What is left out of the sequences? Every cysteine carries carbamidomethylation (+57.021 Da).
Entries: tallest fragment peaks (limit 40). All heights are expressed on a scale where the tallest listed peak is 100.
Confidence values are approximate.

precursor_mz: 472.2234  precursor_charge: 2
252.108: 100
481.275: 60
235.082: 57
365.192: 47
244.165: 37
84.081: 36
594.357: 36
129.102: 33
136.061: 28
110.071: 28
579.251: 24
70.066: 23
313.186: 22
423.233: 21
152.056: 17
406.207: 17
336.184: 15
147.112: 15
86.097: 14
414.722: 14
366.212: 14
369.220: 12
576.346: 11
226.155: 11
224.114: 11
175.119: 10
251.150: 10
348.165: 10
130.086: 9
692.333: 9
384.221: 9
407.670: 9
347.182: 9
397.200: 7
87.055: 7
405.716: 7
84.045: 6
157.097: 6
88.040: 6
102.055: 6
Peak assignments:
147.112 → y1+ +K
244.165 → y2+ +P
579.251 → y5+ +PAS(ph)
692.333 → y6+ +L
252.108 → b2+ +NH
365.192 → b3+ +L
129.102 → y1-H2O+
130.086 → y1-NH3+
226.155 → y2-H2O+
313.186 → y3-H3PO4+
384.221 → y4-H3PO4+
481.275 → y5-H3PO4+
594.357 → y6-H3PO4+
366.212 → y7-H3PO4++
235.082 → b2-NH3+
347.182 → b3-H2O+
348.165 → b3-NH3+
87.055 → a1+
224.114 → a2+
423.233 → prec-H3PO4++
251.150 → internal HL
70.066 → imm. P
84.081 → imm. K-NH3
86.097 → imm. L/I
110.071 → imm. H
Interpretation: NHLPAS(ph)PK
Confidence: very strong
Molecular formula: C38H63N12O14P
Explained intensity: 79%
Bonds covered: 4 of 7
Neutral mass: 942.432 Da
Order not fixed by the main ion series: N1-H2, P4-S6

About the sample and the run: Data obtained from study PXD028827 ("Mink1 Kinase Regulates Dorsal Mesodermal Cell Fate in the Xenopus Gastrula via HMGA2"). The biological source of the sample is Xenopus tropicalis. Uninjected control and mink1 CRISPR (crispant) embryos were collected at gastrula stages 10, 11.5 and 12 (stage 12 crispants split into phenotypic and normal-looking embryos) for proteomics to find mink1 targets, each sample analysed as an enriched fraction and its flow-through. Recorded for this sample: material: whole embryo lysate, soluble fraction; genotype: mink1 crispant; treatment: Cas9 with mink1 sgRNA injection; time: stage 10. The instrument was LTQ Orbitrap Elite.